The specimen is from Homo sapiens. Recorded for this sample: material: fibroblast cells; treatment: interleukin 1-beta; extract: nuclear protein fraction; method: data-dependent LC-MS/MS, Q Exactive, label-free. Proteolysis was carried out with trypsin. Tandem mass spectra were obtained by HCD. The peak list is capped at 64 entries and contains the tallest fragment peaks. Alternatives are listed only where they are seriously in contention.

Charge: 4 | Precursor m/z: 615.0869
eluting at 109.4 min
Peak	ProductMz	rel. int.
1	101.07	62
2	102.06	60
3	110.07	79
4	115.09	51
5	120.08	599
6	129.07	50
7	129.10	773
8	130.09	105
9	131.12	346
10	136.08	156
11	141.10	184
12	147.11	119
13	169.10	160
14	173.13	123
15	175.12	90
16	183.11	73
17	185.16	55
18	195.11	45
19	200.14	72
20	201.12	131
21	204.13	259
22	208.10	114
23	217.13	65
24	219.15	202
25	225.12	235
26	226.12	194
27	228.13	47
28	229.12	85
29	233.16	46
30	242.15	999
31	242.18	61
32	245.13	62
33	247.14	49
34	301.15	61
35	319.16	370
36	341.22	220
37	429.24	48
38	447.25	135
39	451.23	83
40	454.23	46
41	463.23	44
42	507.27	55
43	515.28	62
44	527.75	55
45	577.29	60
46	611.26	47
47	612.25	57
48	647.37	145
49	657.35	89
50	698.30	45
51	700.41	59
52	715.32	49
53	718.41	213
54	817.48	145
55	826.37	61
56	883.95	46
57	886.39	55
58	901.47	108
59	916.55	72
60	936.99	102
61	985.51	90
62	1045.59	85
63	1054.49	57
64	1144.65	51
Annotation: {"147.11": "y1 +K", "204.13": "y2 +G", "319.16": "y3 +N[+0.9840]", "447.25": "y4 +K", "647.37": "y6 +SL", "718.41": "y7 +A", "817.48": "y8 +V", "916.55": "y9 +V", "1045.59": "y10 +E", "1144.65": "y11 +V", "901.47": "y17(2+)", "936.99": "y18(2+) +A", "242.15": "b2 +LQ", "341.22": "b3 +V", "129.10": "y1-H2O", "130.09": "y1-NH3", "301.15": "y3-H2O", "429.24": "y4-H2O", "225.12": "b2-NH3", "129.07": "internal-AG", "141.10": "internal-PA-CO", "169.10": "internal-PA", "173.13": "internal-SL-CO", "183.11": "internal-SL-H2O", "200.14": "internal-QV-CO", "201.12": "internal-SL", "217.13": "internal-FP-CO", "219.15": "internal-VF-CO", "226.12": "internal-PQ", "228.13": "internal-QV", "229.12": "internal-VE", "242.18": "internal-LK", "245.13": "internal-FP", "247.14": "internal-VF", "451.23": "internal-PAGPQ", "611.26": "internal-PAGPQC[+57.0215]", "101.07": "Q immonium", "102.06": "E immonium", "120.08": "F immonium"}
Candidate sequences:
1. LQVFPAGPQC[+57.0215]SKVEVVASLKN[+0.9840]GK - 0.99
Modified residues: carbamidomethylation on C10 and deamidation on N21
Monoisotopic mass: 2456.3097 Da
Bonds covered: 14 of 22
Organism: Homo sapiens
Residues whose order the peaks leave open: L1-Q2, F4-P5, G7-K12, S18-L19